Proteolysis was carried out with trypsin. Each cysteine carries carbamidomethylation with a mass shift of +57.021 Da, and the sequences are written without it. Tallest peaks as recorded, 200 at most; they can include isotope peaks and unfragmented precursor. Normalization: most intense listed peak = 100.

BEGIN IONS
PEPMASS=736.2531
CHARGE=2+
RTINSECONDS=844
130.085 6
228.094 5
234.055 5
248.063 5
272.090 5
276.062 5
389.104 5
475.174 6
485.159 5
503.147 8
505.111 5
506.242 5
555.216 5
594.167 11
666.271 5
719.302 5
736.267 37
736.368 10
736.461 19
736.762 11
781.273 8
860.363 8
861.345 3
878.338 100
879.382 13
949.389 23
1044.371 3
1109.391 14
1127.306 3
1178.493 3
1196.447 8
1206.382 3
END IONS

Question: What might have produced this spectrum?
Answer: DCSCAPDCCQAK (0.99)

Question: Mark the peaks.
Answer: y7 at 878.338 | p++ at 736.267 | y8 at 949.389 | y9 at 1109.391 | p++ 13C at 736.762 | b5 at 594.167 | y6 at 781.273 | y7-H2O at 860.363 | y10 at 1196.447 | y1-NH3 at 130.085 | a2 at 248.063 | b2 at 276.062 | b4-H2O at 505.111 | y4 at 506.242 | y9++ at 555.216 | y5 at 666.271 | y7-NH3 at 861.345

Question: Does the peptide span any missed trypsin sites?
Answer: Missed sites: 0.

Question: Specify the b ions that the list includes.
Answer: b2 and b5.

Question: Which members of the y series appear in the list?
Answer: y4, y5, y6, y7, y8, y9 and y10.

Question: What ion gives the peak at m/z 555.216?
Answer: It is y9++ at m/z 555.216: the last 9 residues (CAPDCCQAK), charge 2+.